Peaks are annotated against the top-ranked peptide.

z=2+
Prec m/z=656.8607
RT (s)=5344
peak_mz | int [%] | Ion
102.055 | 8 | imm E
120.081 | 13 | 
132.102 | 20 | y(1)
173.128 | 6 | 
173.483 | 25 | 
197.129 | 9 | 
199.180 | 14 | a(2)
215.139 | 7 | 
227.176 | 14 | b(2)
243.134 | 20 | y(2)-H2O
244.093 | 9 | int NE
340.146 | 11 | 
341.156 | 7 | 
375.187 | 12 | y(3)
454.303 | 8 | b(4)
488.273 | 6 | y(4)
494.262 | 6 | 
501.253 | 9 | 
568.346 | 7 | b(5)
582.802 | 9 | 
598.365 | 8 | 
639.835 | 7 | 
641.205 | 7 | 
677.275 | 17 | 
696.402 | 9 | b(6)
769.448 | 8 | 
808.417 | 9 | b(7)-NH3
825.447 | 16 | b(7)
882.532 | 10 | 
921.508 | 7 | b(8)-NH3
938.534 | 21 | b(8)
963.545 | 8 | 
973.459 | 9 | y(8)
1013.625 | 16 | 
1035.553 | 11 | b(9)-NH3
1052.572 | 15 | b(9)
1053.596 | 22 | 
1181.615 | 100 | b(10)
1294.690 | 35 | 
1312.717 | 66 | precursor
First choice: LLLNNQELNEL
How sure: 0.99
Modified residues: none; Calculated mass: 1311.7034 Da; Precursor error: +2.6 ppm; Share of listed intensity explained: 61%; Bond coverage: 9 of 10; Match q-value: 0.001; Organism: Homo sapiens; Precursor neutral mass: 1311.707 Da; Stretches of unproven order: none

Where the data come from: In terms of species, the sample is from Homo sapiens. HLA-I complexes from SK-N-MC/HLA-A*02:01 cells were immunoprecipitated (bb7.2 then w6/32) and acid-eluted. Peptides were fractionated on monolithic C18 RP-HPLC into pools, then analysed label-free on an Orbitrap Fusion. Recorded for this sample: run type: fraction series; strain: SK-N-MC expressing HLA-A*02:01; material: cells; health: Ewing sarcoma; treatment: untreated; extract: HLA class I peptides (bb7.2 immunoprecipitation); fraction: 7. No protease was used to prepare these peptides. Acquired on Orbitrap Fusion.